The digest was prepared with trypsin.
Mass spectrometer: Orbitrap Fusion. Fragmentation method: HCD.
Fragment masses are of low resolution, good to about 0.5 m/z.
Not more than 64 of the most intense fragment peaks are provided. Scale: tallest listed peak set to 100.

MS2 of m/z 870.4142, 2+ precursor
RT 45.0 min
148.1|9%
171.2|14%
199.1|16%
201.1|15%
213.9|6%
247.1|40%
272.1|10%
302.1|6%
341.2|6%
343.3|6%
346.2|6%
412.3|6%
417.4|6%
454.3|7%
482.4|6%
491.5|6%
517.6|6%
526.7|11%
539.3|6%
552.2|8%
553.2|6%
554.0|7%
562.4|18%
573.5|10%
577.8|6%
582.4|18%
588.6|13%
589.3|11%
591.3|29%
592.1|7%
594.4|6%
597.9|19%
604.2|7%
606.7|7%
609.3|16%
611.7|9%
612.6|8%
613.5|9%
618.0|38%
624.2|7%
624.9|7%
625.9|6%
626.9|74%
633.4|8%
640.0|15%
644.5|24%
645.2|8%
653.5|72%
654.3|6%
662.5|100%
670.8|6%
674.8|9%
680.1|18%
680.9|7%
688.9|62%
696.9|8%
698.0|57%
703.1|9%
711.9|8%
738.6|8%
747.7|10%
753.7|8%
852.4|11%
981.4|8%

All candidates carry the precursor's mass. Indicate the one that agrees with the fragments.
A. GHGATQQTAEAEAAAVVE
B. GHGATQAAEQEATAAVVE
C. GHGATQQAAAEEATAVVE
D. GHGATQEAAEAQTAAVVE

Choose A, GHGATQQTAEAEAAAVVE.

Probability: 99%
Explained peaks:
m/z 148.1: y1
m/z 247.1: y2
m/z 346.2: y3
m/z 417.4: y4
m/z 552.2: b6
m/z 680.1: b7
m/z 852.4: b9
m/z 981.4: b10
m/z 591.3: b12 2+
m/z 626.9: b13 2+
m/z 698.0: b15 2+
m/z 662.5: b14 2+ or b7-H2O